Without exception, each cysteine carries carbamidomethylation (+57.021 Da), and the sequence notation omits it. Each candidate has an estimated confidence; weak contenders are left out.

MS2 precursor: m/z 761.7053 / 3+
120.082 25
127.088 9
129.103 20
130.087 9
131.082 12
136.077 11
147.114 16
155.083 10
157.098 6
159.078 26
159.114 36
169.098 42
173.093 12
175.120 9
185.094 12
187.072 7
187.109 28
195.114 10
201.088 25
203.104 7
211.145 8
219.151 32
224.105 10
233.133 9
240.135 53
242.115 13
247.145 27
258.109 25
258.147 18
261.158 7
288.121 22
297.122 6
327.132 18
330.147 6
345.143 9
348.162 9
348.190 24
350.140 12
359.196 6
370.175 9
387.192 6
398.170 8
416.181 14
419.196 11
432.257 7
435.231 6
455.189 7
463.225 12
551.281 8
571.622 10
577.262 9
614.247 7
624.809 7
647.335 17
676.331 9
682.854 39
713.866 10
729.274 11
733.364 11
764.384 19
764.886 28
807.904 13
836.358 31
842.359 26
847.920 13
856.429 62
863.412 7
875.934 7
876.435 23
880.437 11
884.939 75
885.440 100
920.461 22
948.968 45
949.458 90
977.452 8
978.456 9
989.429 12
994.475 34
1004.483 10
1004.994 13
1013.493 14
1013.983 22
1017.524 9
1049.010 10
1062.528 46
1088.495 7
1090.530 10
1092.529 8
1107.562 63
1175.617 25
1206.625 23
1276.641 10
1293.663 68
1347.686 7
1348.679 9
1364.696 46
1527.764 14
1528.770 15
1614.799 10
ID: VSAEGAGPSYASVLNFRGGDSNK
Match probability: 99%
Modifications: none; Chemical formula: C97H151N29O35; Intensity explained: 71%; Backbone bonds with an ion: 20 of 22; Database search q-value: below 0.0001; Protein match: La-related protein 1-like (LOC113508673, A0A7E5X2W4); Position in protein: 42-64
Annotation: imm F (120.082); internal-GP-CO (127.088); y(1)-H2O (129.103); y(1)-NH3 (130.087); y(2)^2 (131.082); imm Y (136.077); y(1) (147.114); internal-GP (155.083); internal-PS-CO (157.098); internal-SA (159.078); a(2) (159.114); b(2)-H2O (169.098); internal-AE-CO (173.093); internal-PS (185.094); internal-EG (187.072); b(2) (187.109); internal-AE (201.088); internal-GPS-H2O (224.105); b(3)-H2O (240.135); internal-GPS (242.115); internal-AEG (258.109); b(3) (258.147); y(2) (261.158); internal-SAE (288.121); internal-SAEG (345.143); y(3) (348.190); a(4) (359.196); b(4) (387.192); internal-PSYA (419.196); y(6) (577.262); y(12)^2 (647.335); y(13)^2 (682.854); y(7) (733.364); y(14)^2 (764.384); y(14)^2 iso1 (764.886); y(15)^2 (807.904); y(16)-NH3^2 (847.920); y(16)^2 (856.429); y(8)-NH3 (863.412); y(17)-H2O^2 (875.934); y(17)-NH3^2 (876.435); y(8) (880.437); y(17)^2 (884.939); y(17)^2 iso1 (885.440); y(18)^2 (920.461); y(19)^2 (948.968); y(9)-NH3 (977.452); y(9)-NH3 iso1 (978.456); y(9) (994.475); y(20)-H2O^2 (1004.483); y(20)^2 (1013.493); y(21)^2 (1049.010); y(10)-NH3 (1090.530); y(22)^2 (1092.529); y(10) (1107.562); y(11) (1206.625); y(12)-NH3 (1276.641); y(12) (1293.663); y(13)-NH3 (1347.686); y(13)-NH3 iso1 (1348.679); y(13) (1364.696); y(14) (1527.764); y(14) iso1 (1528.770); y(15) (1614.799)

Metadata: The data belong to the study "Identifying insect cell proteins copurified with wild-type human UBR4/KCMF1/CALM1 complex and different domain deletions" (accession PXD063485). Sample organism: Trichoplusia ni. Sample conditions: strain: High Five cells; material: purified recombinant human UBR4/KCMF1/CALM1 complex with copurified insect proteins; extract: HisTrap affinity and size-exclusion purification. The proteins were cleaved with trypsin. The instrument was Orbitrap Exploris 480, and the fragmentation method was HCD.